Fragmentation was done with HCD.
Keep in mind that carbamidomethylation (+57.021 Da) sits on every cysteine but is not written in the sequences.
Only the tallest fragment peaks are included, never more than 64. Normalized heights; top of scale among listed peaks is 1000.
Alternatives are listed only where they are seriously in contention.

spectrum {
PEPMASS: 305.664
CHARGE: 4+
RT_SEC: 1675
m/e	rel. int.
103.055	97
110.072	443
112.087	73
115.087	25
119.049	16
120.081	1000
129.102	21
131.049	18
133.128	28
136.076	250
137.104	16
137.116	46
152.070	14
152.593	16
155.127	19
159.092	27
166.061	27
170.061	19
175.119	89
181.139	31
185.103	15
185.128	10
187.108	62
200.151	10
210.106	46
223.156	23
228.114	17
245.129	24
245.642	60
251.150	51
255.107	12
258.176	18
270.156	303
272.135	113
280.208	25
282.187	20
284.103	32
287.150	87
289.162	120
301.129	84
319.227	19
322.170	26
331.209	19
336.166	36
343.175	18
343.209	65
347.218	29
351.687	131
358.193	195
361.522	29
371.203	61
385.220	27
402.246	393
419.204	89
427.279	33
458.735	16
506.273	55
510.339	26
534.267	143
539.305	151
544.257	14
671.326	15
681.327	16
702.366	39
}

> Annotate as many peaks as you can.
175.119 → y1
289.162 → y2
402.246 → y3
539.305 → y4
270.156 → y4²⁺
702.366 → y5
351.687 → y5²⁺
458.735 → y7²⁺
358.193 → y8³⁺
152.593 → b2²⁺
419.204 → b3
210.106 → b3²⁺
272.135 → y2-NH3
385.220 → y3-NH3
343.175 → y5-NH3²⁺
287.150 → b2-NH3
223.156 → internal HL-CO
251.150 → internal HL
301.129 → internal YH
371.203 → internal RDV
534.267 → internal RDVY
110.072 → immonium H
112.087 → immonium R-NH3
120.081 → immonium F
136.076 → immonium Y

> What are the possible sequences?
FRDVYHLNR
Match confidence: secure

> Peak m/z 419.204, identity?
Ion: b3. m/z: 419.204. Corresponds to the first 3 residues (FRD), charge 1+.

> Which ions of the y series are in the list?
y1, y2, y3, y4, y5, y7 and y8.